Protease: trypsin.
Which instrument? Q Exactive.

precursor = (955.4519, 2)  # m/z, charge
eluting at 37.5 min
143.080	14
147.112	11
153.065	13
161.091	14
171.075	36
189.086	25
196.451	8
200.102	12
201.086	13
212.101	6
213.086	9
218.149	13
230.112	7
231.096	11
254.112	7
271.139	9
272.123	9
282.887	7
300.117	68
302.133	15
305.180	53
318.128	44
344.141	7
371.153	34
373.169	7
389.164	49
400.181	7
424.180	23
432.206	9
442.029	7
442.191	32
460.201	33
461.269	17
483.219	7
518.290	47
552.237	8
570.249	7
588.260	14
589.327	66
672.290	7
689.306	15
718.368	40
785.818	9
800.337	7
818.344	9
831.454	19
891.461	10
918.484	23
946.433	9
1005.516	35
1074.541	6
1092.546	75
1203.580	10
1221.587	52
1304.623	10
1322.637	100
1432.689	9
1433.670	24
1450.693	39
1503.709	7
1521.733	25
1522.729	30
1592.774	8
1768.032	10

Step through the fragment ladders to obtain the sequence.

Precursor m/z = 955.4519, charge = 2+, neutral mass = 1908.889 Da.

Reading from the C-terminal end, the y series starts at water plus a proton (19.018):
y1 147.112: +128.094 = K
y2 218.149: +71.037 = A
y3 305.180: +87.031 = S
y? 461.269: +156.089 = a gap that could be R, or G + V
y? 518.290: +57.021 = G
y? 589.327: +71.037 = A
y? 718.368: +129.041 = E
y? 831.454: +113.086 = L/I
y? 918.484: +87.030 = S
y? 1005.516: +87.032 = S
y? 1092.546: +87.030 = S
y? 1221.587: +129.041 = E
y? 1322.637: +101.050 = T
y? 1450.693: +128.056 = Q
y? 1521.733: +71.040 = A
y? 1592.774: +71.041 = A
From the last y ion up to MH+: 317.12 = a gap that could be M + W

b ions, from the N-terminus, starting at a proton (1.007):
b2 189.086: +188.079 = a gap that could be G + M, or S + T
b3 318.128: +129.042 = E
b4 389.164: +71.036 = A
b5 460.201: +71.037 = A
b6 588.260: +128.059 = Q
b7 689.306: +101.046 = T
b8 818.344: +129.038 = E

So far the sequence reads [188.079]EAAQTESSSLEAG[156.089]SAK, with masses in place of the unread parts. Mass does not tell L from I, so L stands for either.

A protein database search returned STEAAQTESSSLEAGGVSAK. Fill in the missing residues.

ST accounts for the 188.079 gap (calc. 188.080).
GV accounts for the 156.089 gap (calc. 156.090).
Calculated mass 1908.891 Da; observed 1908.889 Da.

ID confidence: 99%
Fragment assignments: 147.112 -> y1, 218.149 -> y2, 305.180 -> y3, 461.269 -> y5, 518.290 -> y6, 589.327 -> y7, 718.368 -> y8, 831.454 -> y9, 918.484 -> y10, 1005.516 -> y11, 1092.546 -> y12, 1221.587 -> y13, 1322.637 -> y14, 1450.693 -> y15, 1521.733 -> y16, 1592.774 -> y17, 189.086 -> b2, 318.128 -> b3, 389.164 -> b4, 460.201 -> b5, 588.260 -> b6, 689.306 -> b7, 818.344 -> b8, 1074.541 -> y12-H2O, 1203.580 -> y13-H2O, 1304.623 -> y14-H2O, 1432.689 -> y15-H2O, 1433.670 -> y15-NH3, 1503.709 -> y16-H2O, 171.075 -> b2-H2O, 300.117 -> b3-H2O, 371.153 -> b4-H2O, 442.191 -> b5-H2O, 570.249 -> b6-H2O, 800.337 -> b8-H2O, 161.091 -> a2, 432.206 -> a5, 946.433 -> p-H2O 2+, 143.080 -> AA internal, 200.102 -> AQ internal, 201.086 -> EA internal, 212.101 -> QT-H2O internal, 213.086 -> TE-H2O internal, 230.112 -> QT internal, 231.096 -> TE internal, 254.112 -> EAA-H2O internal, 271.139 -> AAQ internal, 272.123 -> EAA internal, 302.133 -> TEA internal, 373.169 -> TEAA internal, 400.181 -> EAAQ internal, 1522.729 -> y16 iso1